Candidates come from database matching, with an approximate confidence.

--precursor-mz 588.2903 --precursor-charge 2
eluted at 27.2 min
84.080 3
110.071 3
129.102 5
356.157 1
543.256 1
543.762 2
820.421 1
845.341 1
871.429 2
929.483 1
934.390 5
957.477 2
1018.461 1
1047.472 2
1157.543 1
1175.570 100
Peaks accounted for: 1175.570 parent+; 934.390 y8+; 110.071 immonium H; 84.080 immonium K-NH3; 1047.472 y9+; 543.762 b9++; 957.477 b8+; 356.157 y3+; 820.421 b7+; 929.483 a8+
Candidate sequences: {"KLSSEQFHEA": "90%"}
Chemical formula: C51H78N14O18
Bonds covered: 5 of 9
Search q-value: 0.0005
Protein's organism: Homo sapiens
Neutral mass: 1174.566 Da

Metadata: The origin of the sample is Homo sapiens. Sample details: run type: fraction series; strain: SK-N-MC expressing HLA-A*02:01; material: cells; health: Ewing sarcoma; treatment: untreated; extract: HLA class I peptides (bb7.2 immunoprecipitation); fraction: 2. The analysis was done without digesting the sample with a protease. Mass spectrometer: Orbitrap Fusion.